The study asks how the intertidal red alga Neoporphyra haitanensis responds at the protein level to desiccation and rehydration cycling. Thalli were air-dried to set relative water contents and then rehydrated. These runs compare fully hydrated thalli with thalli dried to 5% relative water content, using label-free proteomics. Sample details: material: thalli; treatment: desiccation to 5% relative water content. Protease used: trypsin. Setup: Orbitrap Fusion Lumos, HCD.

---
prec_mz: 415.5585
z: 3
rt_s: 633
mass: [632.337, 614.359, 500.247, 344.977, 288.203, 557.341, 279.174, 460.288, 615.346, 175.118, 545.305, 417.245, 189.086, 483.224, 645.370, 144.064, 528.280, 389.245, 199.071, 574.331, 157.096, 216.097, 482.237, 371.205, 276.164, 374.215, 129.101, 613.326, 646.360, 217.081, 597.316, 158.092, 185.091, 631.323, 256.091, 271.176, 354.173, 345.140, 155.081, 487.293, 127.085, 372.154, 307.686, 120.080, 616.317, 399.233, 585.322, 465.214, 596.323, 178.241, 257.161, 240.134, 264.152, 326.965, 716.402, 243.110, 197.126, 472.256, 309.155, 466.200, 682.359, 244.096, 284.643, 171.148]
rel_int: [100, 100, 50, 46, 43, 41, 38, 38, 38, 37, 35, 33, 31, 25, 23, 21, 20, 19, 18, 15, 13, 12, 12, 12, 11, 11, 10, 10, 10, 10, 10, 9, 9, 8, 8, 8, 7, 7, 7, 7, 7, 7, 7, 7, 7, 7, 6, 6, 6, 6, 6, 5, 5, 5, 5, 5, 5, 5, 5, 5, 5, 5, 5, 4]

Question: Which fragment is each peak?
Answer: 120.080 [b2-H2O++] | 158.092 [y1-NH3] | 175.118 [y1] | 240.134 [b2-NH3] | 257.161 [b2] | 264.152 [y4-H2O++] | 271.176 [y2-NH3] | 288.203 [y2] | 345.140 [internal SQE] | 371.205 [b3] | 372.154 [internal QNE] | 399.233 [y3-H2O] | 417.245 [y3] | 482.237 [b4-H2O] | 483.224 [b4-NH3] | 500.247 [b4] | 528.280 [y4-NH3] | 545.305 [y4] | 613.326 [b5] | 632.337 [y5] | 682.359 [b6-H2O]

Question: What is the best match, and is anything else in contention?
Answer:
  KQNEISQEIR [firm, 99%]

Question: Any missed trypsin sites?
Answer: 1, after K1.